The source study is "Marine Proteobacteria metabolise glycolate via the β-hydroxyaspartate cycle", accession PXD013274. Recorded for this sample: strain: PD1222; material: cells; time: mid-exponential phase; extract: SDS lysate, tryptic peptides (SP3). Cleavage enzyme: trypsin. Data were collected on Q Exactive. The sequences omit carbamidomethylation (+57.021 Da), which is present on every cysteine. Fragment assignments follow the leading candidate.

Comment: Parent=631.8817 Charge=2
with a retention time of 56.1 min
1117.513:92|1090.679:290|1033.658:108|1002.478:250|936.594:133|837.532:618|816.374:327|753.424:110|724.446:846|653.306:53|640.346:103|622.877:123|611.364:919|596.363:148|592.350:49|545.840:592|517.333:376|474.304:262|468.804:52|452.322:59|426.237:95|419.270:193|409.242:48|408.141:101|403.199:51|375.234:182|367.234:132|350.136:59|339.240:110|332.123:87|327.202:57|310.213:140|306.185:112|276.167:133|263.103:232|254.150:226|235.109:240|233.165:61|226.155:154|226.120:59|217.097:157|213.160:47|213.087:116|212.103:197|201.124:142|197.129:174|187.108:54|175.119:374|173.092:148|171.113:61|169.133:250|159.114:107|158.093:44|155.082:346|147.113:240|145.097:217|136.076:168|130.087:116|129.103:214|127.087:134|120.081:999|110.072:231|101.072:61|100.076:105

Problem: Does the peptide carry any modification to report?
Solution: Negative.

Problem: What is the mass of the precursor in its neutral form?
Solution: 1261.749 Da, found by subtracting 1.00728 from the m/z and multiplying the difference by 2.

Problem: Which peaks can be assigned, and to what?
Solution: y1 = 175.12 | y2 = 276.17 | y3 = 375.23 | y4 = 474.30 | y5 = 611.36 | y6 = 724.45 | y7 = 837.53 | y7 2+ = 419.27 | y8 = 936.59 | y8 2+ = 468.80 | y9 = 1033.66 | y9 2+ = 517.33 | y10 = 1090.68 | y10 2+ = 545.84 | y11 2+ = 596.36 | b2 = 173.09 | b5 = 426.24 | y1-NH3 = 158.09 | b2-H2O = 155.08 | b3-H2O = 212.10 | a2 = 145.10 | precursor-H2O 2+ = 622.88 | int PV-CO = 169.13 | int PV = 197.13 | int VT = 201.12 | int VL = 213.16 | int GPV = 254.15 | int PVL = 310.21 | int GPVL = 367.23 | immonium H = 110.07

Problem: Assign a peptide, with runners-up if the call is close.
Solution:
1. ATGPVLLHVVTR [99%]

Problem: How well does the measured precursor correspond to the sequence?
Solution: Theory gives m/z 631.8826; the error is then -1.4 ppm.

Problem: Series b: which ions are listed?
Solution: b2 and b5.

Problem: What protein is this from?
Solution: 1-deoxy-D-xylulose-5-phosphate synthase (dxs, A1AZ20), residues 277 to 288.

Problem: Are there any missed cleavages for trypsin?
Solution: It has none.